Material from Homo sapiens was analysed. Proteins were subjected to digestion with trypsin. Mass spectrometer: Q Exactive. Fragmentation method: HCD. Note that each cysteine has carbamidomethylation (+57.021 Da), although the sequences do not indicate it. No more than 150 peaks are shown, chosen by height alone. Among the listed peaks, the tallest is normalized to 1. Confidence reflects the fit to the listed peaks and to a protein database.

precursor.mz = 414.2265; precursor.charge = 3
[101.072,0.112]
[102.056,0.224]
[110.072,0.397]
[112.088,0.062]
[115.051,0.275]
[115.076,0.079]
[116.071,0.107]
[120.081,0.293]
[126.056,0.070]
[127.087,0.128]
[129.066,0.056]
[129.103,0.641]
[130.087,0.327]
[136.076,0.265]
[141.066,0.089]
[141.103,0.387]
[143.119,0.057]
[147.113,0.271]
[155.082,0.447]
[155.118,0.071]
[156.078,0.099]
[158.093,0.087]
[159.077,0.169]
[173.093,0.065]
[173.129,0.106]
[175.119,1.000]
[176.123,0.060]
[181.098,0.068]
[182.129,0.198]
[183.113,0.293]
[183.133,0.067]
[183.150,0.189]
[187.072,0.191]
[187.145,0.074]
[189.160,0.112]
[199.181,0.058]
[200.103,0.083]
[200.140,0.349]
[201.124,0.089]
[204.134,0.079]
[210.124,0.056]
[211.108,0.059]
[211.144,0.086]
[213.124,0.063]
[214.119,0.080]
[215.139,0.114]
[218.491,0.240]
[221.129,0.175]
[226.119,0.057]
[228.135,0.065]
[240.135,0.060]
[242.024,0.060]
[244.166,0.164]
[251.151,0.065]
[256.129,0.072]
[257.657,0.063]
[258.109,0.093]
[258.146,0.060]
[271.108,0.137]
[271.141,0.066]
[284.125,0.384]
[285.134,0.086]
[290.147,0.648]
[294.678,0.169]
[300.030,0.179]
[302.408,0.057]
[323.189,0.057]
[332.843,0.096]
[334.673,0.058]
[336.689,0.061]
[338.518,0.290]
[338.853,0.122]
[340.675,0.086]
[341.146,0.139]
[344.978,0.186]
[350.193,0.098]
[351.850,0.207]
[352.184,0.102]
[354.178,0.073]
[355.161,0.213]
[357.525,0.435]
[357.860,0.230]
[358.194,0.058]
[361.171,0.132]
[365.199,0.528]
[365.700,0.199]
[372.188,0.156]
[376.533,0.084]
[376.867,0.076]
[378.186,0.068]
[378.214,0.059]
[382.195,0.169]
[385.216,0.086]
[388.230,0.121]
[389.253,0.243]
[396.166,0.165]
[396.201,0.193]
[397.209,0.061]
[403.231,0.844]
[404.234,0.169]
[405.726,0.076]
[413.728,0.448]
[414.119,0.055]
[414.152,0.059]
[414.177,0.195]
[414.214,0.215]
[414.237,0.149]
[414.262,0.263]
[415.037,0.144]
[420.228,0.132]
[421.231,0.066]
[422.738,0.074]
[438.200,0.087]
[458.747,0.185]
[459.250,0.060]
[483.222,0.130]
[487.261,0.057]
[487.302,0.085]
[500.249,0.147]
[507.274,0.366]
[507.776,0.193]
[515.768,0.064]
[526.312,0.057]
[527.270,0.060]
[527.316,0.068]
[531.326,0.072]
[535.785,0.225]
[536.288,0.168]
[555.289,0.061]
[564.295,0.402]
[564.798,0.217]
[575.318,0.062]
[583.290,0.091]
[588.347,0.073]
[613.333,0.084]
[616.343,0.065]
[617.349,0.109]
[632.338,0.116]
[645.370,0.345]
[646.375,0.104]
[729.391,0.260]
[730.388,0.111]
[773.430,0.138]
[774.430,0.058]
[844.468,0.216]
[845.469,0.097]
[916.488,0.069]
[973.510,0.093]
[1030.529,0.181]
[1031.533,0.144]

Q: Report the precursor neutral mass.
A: It comes to 1239.658 Da, via (m/z − 1.00728) × 3.

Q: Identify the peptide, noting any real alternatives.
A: LPGEAQK(gg)IDR [99%]

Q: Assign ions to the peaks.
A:
101.072 → Imm-Q
102.056 → Imm-E
112.088 → Imm-R-NH3
158.093 → y1-NH3
175.119 → y1
176.123 → y1 isotope
183.150 → a2
211.144 → b2
258.109 → internal GEA
284.125 → internal PGE
290.147 → y2
323.189 → y4^2+
355.161 → internal PGEA
376.533 → y9^3+
376.867 → y9^3+ isotope
378.214 → y5-H2O^2+
385.216 → y3-H2O
403.231 → y3
404.234 → y3 isotope
422.738 → y6^2+
483.222 → internal PGEAQ
487.261 → y7^2+
515.768 → y8^2+
555.289 → y9-H2O^2+
564.295 → y9^2+
564.798 → y9^2+ isotope
645.370 → y4
646.375 → y4 isotope
773.430 → y5
774.430 → y5 isotope
844.468 → y6
845.469 → y6 isotope
973.510 → y7
1030.529 → y8
1031.533 → y8 isotope